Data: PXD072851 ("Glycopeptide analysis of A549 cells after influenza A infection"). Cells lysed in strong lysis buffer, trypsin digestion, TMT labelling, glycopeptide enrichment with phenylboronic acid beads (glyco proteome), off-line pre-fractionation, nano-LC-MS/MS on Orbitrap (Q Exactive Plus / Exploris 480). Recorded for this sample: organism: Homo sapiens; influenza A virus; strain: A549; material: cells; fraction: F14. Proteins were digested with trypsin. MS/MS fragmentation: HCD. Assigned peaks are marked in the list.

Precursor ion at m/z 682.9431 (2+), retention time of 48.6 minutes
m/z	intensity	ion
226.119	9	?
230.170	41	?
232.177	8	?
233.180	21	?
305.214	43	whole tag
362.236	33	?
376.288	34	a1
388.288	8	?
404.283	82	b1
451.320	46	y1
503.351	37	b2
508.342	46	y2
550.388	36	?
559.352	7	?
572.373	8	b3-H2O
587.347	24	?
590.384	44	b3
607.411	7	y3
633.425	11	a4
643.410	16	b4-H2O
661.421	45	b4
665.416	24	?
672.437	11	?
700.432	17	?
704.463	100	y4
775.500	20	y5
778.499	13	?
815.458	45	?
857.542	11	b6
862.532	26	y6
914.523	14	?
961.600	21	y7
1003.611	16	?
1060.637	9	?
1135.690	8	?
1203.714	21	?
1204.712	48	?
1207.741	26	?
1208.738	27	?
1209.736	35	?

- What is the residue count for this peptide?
  The peptide is 8 residues long.

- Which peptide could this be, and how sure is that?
  1) [TMTpro]-VVSAPVGK[TMTpro] (confident, 99%)
Likely also present: [TMTpro]-GPQIDVK[TMTpro] [z=2] - y2 550.388, b3 587.347, y3 665.416, b4 700.432, y4 778.499, b5 815.458, b6 914.523, y6 1003.611